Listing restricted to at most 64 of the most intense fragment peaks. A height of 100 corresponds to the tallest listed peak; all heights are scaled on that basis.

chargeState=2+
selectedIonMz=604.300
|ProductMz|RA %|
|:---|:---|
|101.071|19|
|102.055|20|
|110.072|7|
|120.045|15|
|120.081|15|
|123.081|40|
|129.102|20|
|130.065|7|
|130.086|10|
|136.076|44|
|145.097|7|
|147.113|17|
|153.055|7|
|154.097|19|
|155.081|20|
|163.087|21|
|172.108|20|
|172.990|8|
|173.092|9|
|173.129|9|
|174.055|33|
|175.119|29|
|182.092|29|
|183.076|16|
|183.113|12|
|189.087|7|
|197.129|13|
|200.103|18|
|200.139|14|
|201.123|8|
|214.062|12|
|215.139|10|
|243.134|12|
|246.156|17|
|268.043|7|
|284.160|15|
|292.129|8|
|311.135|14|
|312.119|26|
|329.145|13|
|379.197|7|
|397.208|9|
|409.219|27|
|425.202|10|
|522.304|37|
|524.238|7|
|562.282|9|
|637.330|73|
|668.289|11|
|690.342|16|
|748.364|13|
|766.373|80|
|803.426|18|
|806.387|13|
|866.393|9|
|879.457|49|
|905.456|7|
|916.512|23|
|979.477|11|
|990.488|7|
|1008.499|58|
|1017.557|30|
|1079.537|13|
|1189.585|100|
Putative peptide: QAELEDIYAR
Estimated confidence: firm
Mods: none
Backbone bonds with an ion: 9 of 9
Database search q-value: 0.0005
Precursor neutral mass: 1206.585 Da
Order taken from the database: none
Fragment matches:
| m/z | ion |
|---|---|
| 766.373 | y6 |
| 637.330 | y5 |
| 1008.499 | y8 |
| 879.457 | y7 |
| 136.076 | imm(Y) |
| 522.304 | y4 |
| 175.119 | y1 |
| 182.092 | b2-H2O |
| 409.219 | y3 |
| 312.119 | b3-NH3 |
| 102.055 | imm(E) |
| 172.108 | a2 |
| 101.071 | a1 |
| 200.103 | b2 |
| 246.156 | y2 |
| 183.076 | b2-NH3 |
| 311.135 | b3-H2O |
| 748.364 | y6-H2O |
| 329.145 | b3 |
| 1079.537 | y9 |
| 243.134 | EL internal |
| 668.289 | b6-H2O |
| 215.139 | EL-CO internal |
| 425.202 | b4-NH3 |
| 990.488 | y8-H2O |

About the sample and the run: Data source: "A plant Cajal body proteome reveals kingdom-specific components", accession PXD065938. This one is from Nicotiana benthamiana. Digest: trypsin. Where isotope peaks gave a fragment's charge, it was converted to its singly charged m/z.